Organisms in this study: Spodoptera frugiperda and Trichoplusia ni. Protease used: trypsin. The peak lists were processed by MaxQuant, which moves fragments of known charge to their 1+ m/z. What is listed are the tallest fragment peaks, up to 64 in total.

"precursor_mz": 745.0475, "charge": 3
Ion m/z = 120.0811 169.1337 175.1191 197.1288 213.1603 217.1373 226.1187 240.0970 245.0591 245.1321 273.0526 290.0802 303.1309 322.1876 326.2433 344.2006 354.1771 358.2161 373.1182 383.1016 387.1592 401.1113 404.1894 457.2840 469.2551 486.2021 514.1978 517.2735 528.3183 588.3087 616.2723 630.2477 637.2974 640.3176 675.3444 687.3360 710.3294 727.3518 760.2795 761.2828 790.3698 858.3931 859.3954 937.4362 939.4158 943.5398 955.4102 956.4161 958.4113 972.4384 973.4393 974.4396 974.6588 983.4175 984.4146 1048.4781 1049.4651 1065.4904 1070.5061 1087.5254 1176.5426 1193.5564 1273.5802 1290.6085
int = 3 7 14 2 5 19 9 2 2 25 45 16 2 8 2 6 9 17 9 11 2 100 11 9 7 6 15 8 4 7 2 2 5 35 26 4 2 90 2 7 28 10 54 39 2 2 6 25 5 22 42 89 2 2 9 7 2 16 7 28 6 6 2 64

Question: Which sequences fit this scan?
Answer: IMLVLASNTPQQFDSAINDR
Probability: 99%
Alternatives: none close

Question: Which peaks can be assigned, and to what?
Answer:
* 120.0811 = Imm-F
* 175.1191 = y1
* 217.1373 = a2
* 245.1321 = b2
* 303.1309 = int SNT
* 326.2433 = int LVL
* 344.2006 = int MLV
* 354.1771 = int PQQ
* 358.2161 = b3
* 387.1592 = y3-NH3
* 404.1894 = y3
* 457.2840 = b4
* 517.2735 = y4
* 588.3087 = y5
* 616.2723 = int PQQFD
* 637.2974 = y11-NH3++
* 675.3444 = y6
* 790.3698 = y7
* 937.4362 = y8
* 1048.4781 = y9-NH3
* 1065.4904 = y9
* 1193.5564 = y10
* 1273.5802 = y11-NH3
* 1290.6085 = y11